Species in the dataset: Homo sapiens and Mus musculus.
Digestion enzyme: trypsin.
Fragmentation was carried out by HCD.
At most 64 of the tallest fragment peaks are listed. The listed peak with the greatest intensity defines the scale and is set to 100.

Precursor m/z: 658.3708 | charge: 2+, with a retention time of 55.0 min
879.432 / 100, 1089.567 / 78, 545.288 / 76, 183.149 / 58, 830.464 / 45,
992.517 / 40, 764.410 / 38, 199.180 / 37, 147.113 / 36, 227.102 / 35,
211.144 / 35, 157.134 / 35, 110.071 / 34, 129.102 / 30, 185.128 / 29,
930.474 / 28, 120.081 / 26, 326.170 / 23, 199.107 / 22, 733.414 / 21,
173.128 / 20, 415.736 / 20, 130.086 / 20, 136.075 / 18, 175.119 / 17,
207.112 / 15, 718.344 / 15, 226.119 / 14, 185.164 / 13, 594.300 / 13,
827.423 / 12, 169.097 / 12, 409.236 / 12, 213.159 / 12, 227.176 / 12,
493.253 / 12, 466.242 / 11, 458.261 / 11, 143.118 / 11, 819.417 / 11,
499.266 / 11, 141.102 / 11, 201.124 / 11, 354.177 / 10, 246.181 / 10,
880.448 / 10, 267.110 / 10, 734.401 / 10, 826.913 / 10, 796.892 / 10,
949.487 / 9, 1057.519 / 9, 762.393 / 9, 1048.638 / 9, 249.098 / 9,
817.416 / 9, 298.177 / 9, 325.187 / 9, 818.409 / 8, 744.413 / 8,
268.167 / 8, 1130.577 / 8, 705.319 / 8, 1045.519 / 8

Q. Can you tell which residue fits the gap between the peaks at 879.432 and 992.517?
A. Measured gap 113.085 versus residue mass 113.084: a match to leucine or isoleucine (L/I).

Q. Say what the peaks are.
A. y1 +R (175.119), y4 +AGY (466.242), y5 +Q (594.300), y7 +GL (764.410), y8 +D (879.432), y9 +L (992.517), y10 +P (1089.567), y10++ (545.288), b2 +IL (227.176), a2 (199.180), int(PLD) (326.170), immonium Y (136.075)

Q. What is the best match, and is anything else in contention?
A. ILPLDGLQAGYR
Conf.: 0.99

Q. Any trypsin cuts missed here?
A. No missed sites.

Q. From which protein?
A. 1-phosphatidylinositol 4,5-bisphosphate phosphodiesterase beta-4 (PLCB4, Q15147, Homo sapiens), residues 786 to 797 (not unique: other genes encoding it, 1).

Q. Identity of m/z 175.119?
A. At m/z 175.119: y1, corresponding to the last residue (R), charge 1+.